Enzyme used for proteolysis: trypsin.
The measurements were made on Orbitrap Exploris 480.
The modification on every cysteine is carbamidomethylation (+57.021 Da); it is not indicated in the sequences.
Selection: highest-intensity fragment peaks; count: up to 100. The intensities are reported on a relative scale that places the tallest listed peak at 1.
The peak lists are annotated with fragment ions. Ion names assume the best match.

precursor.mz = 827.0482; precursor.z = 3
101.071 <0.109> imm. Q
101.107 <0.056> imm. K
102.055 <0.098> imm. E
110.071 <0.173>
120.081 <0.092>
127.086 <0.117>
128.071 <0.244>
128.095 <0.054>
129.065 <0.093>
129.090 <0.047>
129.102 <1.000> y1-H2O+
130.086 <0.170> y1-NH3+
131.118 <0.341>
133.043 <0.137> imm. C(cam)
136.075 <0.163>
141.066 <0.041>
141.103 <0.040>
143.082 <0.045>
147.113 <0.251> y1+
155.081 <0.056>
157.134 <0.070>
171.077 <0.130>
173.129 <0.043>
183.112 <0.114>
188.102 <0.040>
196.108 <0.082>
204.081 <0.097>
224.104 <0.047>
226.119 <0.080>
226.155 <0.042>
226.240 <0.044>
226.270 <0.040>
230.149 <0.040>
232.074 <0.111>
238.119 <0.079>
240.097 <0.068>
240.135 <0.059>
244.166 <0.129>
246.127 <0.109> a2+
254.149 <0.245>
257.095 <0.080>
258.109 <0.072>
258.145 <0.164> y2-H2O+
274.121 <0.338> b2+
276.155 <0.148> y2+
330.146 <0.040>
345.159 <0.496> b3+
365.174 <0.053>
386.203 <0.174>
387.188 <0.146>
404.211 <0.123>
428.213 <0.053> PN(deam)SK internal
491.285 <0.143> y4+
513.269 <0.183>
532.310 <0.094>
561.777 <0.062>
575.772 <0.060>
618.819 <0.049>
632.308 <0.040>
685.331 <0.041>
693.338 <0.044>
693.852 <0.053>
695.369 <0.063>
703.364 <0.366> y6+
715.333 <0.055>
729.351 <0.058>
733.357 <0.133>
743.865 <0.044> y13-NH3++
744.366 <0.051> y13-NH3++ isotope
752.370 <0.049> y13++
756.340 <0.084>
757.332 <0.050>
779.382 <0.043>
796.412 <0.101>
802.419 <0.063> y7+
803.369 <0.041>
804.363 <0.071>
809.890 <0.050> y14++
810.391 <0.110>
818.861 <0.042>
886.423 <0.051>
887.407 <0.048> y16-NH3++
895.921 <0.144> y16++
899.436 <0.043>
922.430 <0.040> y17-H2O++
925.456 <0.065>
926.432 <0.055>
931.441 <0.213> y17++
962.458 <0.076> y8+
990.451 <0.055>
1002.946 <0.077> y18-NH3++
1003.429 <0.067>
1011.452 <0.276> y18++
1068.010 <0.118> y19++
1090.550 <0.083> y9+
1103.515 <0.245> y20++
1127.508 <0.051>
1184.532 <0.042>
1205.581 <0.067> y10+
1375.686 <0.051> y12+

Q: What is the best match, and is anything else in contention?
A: LCALCAGDDQGLDKCVPN(deam)SKEK, 98%

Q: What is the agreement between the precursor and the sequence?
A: The deviation from the calculated m/z of 827.0469 is +1.6 ppm.

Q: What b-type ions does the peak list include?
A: b2 and b3.